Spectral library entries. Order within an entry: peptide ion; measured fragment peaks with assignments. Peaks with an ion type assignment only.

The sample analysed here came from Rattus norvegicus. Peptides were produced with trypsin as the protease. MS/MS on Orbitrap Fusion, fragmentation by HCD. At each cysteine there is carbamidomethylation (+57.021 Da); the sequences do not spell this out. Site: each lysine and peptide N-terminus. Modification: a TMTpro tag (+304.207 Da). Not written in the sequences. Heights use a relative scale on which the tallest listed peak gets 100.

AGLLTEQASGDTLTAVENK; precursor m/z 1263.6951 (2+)
305.214 | 60 [tag ion]
348.257 | 15 [a1]
376.252 | 62 [b1]
433.273 | 35 [b2]
451.320 | 81 [y1]
518.362 | 20 [a3]
546.357 | 100 [b3]
565.363 | 62 [y2]
631.447 | 11 [a4]
659.441 | 62 [b4]
694.405 | 46 [y3]
742.479 | 15 [b5-H2O]
760.488 | 34 [b5]
793.473 | 26 [y4]
864.510 | 25 [y5]
889.531 | 33 [b6]
965.559 | 33 [y6]
989.597 | 7 [a7]
1017.589 | 29 [b7]
1078.639 | 7 [y7]
1088.627 | 24 [b8]
1179.686 | 10 [y8]
1347.706 | 17 [b11]
1351.737 | 11 [y10]
1715.912 | 8 [b15-H2O]
Match confidence: very high